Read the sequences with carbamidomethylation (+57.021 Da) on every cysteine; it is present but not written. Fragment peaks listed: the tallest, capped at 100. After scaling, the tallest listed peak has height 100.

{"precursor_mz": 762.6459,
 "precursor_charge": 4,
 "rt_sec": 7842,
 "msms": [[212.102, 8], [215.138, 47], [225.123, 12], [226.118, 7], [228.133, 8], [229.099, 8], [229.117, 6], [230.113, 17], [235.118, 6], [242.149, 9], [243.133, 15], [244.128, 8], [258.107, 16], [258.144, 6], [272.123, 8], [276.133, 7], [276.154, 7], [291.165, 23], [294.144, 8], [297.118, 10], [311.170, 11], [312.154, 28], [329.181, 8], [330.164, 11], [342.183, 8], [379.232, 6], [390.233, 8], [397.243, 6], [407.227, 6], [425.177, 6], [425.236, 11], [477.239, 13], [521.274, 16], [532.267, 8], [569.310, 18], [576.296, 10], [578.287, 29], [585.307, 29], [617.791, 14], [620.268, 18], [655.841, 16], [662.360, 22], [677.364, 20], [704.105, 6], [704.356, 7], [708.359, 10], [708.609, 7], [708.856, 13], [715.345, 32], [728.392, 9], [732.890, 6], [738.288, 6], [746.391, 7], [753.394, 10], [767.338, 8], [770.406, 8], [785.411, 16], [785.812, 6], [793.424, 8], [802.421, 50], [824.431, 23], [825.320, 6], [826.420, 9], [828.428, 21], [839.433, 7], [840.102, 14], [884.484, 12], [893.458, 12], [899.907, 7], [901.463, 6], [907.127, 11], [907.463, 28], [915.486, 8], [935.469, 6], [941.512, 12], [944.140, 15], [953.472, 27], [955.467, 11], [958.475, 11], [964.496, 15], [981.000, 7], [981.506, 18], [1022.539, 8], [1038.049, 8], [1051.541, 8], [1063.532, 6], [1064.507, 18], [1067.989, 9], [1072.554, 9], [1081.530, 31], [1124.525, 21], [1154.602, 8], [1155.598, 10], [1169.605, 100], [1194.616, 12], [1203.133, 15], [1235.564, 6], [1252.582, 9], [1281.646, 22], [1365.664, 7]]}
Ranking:
1. VTQGQEPPHLMSLFQGKPMIIHTGGTSR (90%)
Theoretical neutral mass: 3046.5481 Da
Precursor error: +2.1 ppm
Bonds covered: 13 of 27
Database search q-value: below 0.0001
Protein: Scinderin like b (scinlb, A0A671XT38)
Position in protein: 523-550
Species: Sparus aurata
Measured neutral mass: 3046.554 Da
Stretches of unproven order: V1-Q3, G4-E6, P8-L10, S12-K17, G24-S27
Explained peaks: 1169.605 [y11], 802.421 [y22^3+], 715.345 [y7], 585.307 [y11^2+], 578.287 [y6], 907.463 [y25^3+ isotope], 312.154 [b3-NH3], 828.428 [y8], 1203.133 [y22^2+], 477.239 [y5], 941.512 [y9], 1194.616 [y22-NH3^2+], 907.127 [y25^3+], 311.170 [b3-H2O], 958.475 [b27^3+], 576.296 [y11-H2O^2+], 1072.554 [y10], 329.181 [b3], 342.183 [int PMI], 915.486 [y17^2+], 1154.602 [y21^2+], 981.000 [y18^2+], 732.890 [y14-H2O^2+]

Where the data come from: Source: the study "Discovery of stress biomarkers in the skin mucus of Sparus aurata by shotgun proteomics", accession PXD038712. Species: Sparus aurata. Experimental condition: material: skin mucus; treatment: hypoxia. The proteins underwent trypsin digestion. Note that the instrument was Q Exactive.